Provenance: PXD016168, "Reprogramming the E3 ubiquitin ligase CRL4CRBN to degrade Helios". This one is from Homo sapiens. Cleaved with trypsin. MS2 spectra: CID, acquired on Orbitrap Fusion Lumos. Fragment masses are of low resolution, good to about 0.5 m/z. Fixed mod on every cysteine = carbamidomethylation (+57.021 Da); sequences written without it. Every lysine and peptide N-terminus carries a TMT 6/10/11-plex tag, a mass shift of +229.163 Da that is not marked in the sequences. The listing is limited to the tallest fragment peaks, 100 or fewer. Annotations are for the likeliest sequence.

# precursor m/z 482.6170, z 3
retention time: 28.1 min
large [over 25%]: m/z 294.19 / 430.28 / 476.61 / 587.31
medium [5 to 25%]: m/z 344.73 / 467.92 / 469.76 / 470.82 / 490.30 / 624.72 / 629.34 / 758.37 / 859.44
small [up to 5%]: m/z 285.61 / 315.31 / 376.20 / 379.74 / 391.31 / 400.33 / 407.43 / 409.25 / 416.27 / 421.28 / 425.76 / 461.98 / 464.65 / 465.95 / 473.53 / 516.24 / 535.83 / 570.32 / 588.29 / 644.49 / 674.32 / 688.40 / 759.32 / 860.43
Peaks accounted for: 376.20 = y(1) | 490.30 = y(2) | 587.31 = y(3) | 294.19 = y(3)(2+) | 688.40 = y(4) | 344.73 = y(4)(2+) | 409.25 = y(5)(2+) | 629.34 = b(4) | 758.37 = b(5) | 379.74 = b(5)(2+) | 859.44 = b(6) | 430.28 = b(6)(2+) | 400.33 = y(5)-18(2+) | 421.28 = b(6)-18(2+) | 469.76 = b(7)-18(2+) | 476.61 = prec-18(3+) | 588.29 = y(3) isotope | 759.32 = b(5) isotope | 860.43 = b(6) isotope
Best match: QTGIETPNK
Certainty: 99%
Elemental formula: C57[13C]8H110N14[15N]2O20; Calculated monoisotopic mass: 1444.8291 Da; Precursor error: +0.0 ppm; Backbone bonds with an ion: 5 of 8; From protein: Nuclear pore complex protein Nup153 (NUP153, P49790); Protein positions: 694-702; Protein's organism: Homo sapiens; Observed mass: 1444.829 Da; Residues whose order the peaks leave open: Q1-I4